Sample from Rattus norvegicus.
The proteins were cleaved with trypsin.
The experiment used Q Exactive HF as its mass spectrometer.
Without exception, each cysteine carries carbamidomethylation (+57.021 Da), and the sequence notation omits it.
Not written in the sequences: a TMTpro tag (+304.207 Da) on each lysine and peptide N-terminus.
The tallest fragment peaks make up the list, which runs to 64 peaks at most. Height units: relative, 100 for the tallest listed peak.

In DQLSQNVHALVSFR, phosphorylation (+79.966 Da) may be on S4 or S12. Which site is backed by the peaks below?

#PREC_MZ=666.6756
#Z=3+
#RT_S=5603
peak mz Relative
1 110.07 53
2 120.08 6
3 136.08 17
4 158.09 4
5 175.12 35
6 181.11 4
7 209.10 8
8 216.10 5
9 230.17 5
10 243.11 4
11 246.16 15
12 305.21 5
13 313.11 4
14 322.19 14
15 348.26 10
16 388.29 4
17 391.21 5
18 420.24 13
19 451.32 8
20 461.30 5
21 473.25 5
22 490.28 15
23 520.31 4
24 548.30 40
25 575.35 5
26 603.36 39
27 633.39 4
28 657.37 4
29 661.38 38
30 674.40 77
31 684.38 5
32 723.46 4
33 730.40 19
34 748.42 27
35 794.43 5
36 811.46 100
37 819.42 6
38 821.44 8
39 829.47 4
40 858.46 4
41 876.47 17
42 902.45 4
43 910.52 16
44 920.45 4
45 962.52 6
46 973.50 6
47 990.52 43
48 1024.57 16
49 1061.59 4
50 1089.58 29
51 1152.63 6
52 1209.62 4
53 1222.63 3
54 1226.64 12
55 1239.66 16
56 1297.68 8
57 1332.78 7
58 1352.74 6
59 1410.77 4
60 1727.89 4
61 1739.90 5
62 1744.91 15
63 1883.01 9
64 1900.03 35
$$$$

The modified site is S12, giving DQLSQNVHALVS(+79.97)FR. Looking at b4 at 748.42, b6 at 990.52 and b7 at 1089.58, the match is with S12, not with S4.

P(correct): 99%
Peak assignments:
  110.07 immonium H
  120.08 immonium F
  158.09 y1-NH3
  175.12 y1
  181.11 int. HA-CO
  209.10 int. HA
  216.10 int. SQ
  243.11 int. QN
  305.21 intact tag
  322.19 y2
  391.21 y3-H3PO4
  420.24 b1
  490.28 y4-H3PO4
  520.31 a2
  548.30 b2
  603.36 y5-H3PO4
  633.39 a3
  661.38 b3
  674.40 y6-H3PO4
  730.40 b4-H2O
  748.42 b4
  811.46 y7-H3PO4
  858.46 b5-H2O
  876.47 b5
  910.52 y8-H3PO4
  962.52 a6
  973.50 b6-NH3
  990.52 b6
  1024.57 y9-H3PO4
  1061.59 a7
  1089.58 b7
  1152.63 y10-H3PO4
  1209.62 b8-NH3
  1226.64 b8
  1239.66 y11-H3PO4
  1297.68 b9
  1352.74 y12-H3PO4
  1410.77 b10